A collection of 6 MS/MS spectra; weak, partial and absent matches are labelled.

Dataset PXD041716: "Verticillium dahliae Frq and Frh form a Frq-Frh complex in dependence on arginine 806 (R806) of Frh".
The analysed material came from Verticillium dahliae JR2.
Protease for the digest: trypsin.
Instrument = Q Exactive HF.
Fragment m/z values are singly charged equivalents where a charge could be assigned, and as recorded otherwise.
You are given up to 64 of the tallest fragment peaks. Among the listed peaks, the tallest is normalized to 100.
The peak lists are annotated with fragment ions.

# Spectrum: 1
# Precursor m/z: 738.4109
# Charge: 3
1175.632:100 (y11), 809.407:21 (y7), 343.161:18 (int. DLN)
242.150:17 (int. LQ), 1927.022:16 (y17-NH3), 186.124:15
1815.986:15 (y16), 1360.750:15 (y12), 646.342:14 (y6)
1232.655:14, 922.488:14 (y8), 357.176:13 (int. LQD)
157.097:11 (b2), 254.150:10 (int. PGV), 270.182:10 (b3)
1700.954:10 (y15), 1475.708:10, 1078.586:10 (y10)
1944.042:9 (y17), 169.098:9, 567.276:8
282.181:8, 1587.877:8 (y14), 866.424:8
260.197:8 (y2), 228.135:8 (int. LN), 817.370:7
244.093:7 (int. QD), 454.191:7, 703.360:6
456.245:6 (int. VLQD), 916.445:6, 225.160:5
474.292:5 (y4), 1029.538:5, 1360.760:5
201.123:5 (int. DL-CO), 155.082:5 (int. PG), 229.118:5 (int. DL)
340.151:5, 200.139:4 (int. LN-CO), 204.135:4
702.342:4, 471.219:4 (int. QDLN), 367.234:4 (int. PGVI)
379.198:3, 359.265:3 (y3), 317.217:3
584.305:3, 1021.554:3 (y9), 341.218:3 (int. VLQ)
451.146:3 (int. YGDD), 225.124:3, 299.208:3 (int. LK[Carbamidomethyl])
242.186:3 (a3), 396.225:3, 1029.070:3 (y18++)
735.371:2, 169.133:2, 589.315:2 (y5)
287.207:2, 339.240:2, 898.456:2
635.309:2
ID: GVLQDLNLK[Carbamidomethyl]PGVIYGDDVLK (75%); anything else (25%)

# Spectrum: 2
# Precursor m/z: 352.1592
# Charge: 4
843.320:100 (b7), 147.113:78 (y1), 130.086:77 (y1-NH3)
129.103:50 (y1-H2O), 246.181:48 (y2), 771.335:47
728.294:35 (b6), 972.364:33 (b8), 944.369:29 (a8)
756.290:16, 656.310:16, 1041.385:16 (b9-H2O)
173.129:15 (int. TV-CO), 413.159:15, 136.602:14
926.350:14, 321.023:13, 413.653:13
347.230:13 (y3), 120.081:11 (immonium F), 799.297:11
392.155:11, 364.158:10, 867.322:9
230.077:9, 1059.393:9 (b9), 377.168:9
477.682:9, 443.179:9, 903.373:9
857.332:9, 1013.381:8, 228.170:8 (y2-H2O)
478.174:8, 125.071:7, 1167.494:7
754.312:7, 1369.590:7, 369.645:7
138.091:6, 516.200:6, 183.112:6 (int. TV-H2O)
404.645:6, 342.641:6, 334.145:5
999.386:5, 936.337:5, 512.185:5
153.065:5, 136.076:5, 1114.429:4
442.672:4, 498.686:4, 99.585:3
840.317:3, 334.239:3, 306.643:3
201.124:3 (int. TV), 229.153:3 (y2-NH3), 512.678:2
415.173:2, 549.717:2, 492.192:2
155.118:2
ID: DNFVITDESTVK + a calcium ion in place of two protons (+37.947 Da) (site open) (90%)

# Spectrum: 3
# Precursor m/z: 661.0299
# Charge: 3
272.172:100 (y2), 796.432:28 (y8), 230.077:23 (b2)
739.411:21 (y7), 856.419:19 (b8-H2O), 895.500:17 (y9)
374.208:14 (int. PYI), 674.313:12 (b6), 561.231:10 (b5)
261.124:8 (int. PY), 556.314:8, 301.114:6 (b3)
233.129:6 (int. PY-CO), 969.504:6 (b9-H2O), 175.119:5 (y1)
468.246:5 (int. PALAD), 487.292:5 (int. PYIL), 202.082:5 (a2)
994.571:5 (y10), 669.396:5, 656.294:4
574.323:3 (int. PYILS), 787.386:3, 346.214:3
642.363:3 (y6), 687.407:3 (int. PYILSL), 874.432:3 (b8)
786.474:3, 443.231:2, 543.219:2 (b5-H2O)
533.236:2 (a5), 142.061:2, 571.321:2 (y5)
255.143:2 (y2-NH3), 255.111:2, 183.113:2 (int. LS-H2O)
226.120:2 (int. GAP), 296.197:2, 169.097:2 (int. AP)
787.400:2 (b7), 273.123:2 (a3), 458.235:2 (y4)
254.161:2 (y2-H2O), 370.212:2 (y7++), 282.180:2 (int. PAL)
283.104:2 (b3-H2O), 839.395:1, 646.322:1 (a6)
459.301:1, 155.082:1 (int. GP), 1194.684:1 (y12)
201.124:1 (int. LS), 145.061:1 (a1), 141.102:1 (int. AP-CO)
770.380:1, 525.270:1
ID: [Carbamidomethyl]-DGAPYILSLVVGPALADPR (65%); D[Carbamidomethyl]GAPYILSLVVGPALADPR (5%); anything else (30%)

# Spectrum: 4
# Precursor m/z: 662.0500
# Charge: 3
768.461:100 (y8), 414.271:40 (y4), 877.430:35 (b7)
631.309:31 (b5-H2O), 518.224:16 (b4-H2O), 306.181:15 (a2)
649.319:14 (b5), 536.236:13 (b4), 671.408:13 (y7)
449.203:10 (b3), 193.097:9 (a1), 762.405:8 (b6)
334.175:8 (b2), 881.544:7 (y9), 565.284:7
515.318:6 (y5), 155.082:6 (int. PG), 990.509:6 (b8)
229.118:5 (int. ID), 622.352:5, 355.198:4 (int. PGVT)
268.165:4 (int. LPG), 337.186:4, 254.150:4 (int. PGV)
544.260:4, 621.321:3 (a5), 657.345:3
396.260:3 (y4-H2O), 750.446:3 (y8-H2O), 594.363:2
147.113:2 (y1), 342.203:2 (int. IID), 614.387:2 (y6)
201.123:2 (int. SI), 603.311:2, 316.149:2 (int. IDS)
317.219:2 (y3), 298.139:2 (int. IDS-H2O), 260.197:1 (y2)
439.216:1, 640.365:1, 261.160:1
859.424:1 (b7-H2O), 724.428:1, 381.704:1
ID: [Carbamidomethyl]-YIDSIIDLLLPGVTPGIK (75%); anything else (25%)

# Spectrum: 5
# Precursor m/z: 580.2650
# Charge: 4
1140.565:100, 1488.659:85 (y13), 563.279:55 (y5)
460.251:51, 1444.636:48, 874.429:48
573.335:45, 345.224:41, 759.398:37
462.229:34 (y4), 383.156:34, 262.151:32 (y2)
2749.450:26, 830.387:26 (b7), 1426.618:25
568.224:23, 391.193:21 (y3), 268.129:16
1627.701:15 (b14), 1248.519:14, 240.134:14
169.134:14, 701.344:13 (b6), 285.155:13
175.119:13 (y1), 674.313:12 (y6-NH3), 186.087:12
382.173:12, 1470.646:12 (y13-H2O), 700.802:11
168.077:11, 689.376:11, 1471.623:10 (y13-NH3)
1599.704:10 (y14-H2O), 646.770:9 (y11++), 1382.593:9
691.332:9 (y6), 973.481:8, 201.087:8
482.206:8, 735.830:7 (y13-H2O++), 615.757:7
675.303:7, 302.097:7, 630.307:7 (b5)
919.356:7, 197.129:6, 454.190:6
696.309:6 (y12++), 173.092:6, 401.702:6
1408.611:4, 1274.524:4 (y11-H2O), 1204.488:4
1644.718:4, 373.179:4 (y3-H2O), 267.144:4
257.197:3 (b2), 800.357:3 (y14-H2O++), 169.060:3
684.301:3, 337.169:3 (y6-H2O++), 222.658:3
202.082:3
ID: KKDEEAEPVLTDSFQTAESR with a calcium ion in place of two protons (+37.947 Da); the site is not settled (90%)

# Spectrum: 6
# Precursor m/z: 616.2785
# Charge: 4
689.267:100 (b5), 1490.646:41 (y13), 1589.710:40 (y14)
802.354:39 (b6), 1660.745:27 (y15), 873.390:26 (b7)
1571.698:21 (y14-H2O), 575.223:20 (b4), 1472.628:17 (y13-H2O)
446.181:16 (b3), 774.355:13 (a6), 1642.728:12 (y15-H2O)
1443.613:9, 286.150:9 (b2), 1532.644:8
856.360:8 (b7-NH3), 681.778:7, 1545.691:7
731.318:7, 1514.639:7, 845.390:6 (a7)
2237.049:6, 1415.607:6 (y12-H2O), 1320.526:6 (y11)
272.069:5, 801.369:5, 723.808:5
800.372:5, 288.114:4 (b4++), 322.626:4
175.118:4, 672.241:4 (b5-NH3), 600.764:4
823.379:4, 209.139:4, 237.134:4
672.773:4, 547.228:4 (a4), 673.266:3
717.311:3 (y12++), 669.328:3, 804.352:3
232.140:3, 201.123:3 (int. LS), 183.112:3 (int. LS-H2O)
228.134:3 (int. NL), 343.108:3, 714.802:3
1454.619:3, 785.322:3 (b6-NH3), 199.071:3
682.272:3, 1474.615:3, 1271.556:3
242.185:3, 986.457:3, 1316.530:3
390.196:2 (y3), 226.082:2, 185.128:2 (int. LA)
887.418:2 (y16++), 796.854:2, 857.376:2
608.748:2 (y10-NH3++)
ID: REC[Carbamidomethyl]ENLAVGLSSLQFNTDNEK, carrying a calcium ion in place of two protons (+37.947 Da) at an undetermined site (90%)